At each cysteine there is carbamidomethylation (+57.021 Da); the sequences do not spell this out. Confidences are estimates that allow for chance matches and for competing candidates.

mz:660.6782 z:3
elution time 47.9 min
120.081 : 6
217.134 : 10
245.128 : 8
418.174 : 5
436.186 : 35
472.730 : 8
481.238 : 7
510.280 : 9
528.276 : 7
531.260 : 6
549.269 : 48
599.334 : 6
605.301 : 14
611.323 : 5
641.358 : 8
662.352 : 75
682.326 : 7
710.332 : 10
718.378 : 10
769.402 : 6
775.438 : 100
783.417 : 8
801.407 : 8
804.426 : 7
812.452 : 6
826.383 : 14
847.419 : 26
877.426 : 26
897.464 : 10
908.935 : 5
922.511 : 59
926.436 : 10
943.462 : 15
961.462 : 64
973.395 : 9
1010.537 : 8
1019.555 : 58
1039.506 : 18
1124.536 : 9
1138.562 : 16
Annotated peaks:
- 436.19: y3+
- 549.27: y4+
- 662.35: y5+
- 775.44: y6+
- 922.51: y7+
- 1019.56: y8+
- 510.28: y8++
- 605.30: b5+
- 718.38: b6+
- 847.42: b7+
- 961.46: b8+
- 481.24: b8++
- 418.17: y3-H2O+
- 531.26: y4-H2O+
- 897.46: b8-CH4SO+
- 943.46: b8-H2O+
- 472.73: b8-NH3++
- 908.94: b15-NH3++
- 217.13: internal-PF-CO
- 245.13: internal-PF
- 120.08: imm. F
Assignment: TM(+15.99)KVELENPFILLCEK, probability 99%
Modifications: oxidation on M2
Chemical formula: C88H146N20O27S2
Precursor mass error: +1.0 ppm
Backbone bonds with an ion: 9 of 15
Source protein: Uncharacterized protein (PPAR00522_LOCUS16354, A0A7S0V829)
Precursor neutral mass: 1979.013 Da
Order not shown by the fragments: T1-E5, C14-K16

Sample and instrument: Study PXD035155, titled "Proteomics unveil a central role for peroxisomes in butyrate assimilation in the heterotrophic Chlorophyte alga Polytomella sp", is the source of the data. The sample material stems from Polytomella sp. SAG 198.80. Recorded for this sample: strain: SAG 198.80; material: cells; medium: HBP medium with butyrate (1 gC/L); time: exponential growth phase. enzyme=trypsin. Analysis was carried out on Q Exactive HF.